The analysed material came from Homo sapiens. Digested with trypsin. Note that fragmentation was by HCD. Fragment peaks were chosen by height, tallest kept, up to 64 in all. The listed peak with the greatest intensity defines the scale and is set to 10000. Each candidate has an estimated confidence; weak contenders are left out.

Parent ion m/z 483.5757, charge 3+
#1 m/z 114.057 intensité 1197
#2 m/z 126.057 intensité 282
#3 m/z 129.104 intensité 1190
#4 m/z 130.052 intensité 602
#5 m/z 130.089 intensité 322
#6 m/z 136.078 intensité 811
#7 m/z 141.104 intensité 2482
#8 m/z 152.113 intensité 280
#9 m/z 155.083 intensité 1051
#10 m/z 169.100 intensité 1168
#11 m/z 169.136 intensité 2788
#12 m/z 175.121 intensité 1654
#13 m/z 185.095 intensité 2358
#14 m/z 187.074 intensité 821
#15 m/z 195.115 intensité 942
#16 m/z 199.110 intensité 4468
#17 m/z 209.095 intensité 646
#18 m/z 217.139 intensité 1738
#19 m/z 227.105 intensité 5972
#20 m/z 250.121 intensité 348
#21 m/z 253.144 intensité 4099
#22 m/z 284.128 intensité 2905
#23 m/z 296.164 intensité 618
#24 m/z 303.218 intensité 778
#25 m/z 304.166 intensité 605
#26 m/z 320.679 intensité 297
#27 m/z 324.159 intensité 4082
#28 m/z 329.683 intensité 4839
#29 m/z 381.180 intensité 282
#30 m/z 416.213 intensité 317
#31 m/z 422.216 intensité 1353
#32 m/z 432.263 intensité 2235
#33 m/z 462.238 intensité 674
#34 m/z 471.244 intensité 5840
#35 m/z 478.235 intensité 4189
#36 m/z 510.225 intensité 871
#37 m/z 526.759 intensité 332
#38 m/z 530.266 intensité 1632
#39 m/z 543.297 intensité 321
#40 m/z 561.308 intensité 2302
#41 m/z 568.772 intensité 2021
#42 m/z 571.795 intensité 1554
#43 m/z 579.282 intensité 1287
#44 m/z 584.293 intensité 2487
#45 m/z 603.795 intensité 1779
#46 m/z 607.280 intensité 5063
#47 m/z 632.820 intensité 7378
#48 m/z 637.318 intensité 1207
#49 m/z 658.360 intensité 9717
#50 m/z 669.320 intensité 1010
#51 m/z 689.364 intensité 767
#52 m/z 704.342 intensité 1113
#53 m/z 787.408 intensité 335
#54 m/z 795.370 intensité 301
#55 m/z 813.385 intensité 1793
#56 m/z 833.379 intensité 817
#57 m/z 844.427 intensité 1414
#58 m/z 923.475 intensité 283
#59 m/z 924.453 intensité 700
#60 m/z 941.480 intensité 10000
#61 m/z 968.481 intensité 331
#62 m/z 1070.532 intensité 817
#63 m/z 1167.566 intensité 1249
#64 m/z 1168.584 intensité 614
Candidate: [Acetyl]-AAPPEPGEPEERK
Match confidence: 0.99
Other candidates: none
Modified residues: acetylation on the N-terminus
Monoisotopic mass: 1447.6943 Da
Mass error: +7.5 ppm
Share of listed intensity explained: 75%
From protein: Cytochrome c oxidase assembly protein COX20, mitochondrial (COX20, Q5RI15)
Residues: 2-14
Protein's organism: Homo sapiens
Order not shown by the fragments: R12-K13
Fragment annotation: 303.22 [y2] | 152.11 [y2^2+] | 432.26 [y3] | 561.31 [y4] | 658.36 [y5] | 329.68 [y5^2+] | 787.41 [y6] | 844.43 [y7] | 941.48 [y8] | 471.24 [y8^2+] | 1070.53 [y9] | 584.29 [y10^2+] | 632.82 [y11^2+] | 422.22 [y11^3+] | 114.06 [b1] | 185.10 [b2] | 129.10 [y1-18] | 130.09 [y1-17] | 543.30 [y4-18] | 320.68 [y5-18^2+] | 923.48 [y8-18] | 924.45 [y8-17] | 462.24 [y8-18^2+] | 526.76 [y9-18^2+] | 141.10 [internal AP-28] | 155.08 [internal PG] | 169.10 [internal AP] | 187.07 [internal GE] | 195.12 [internal PP] | 199.11 [internal PE-28] | 209.10 [internal PE-18] | 227.11 [internal PE] | 284.13 [internal EPG] | 324.16 [internal PPE] | 381.18 [internal PEPG] | 478.24 [internal PPEPG] | 510.23 [internal PEPGE] | 607.28 [internal PPEPGE]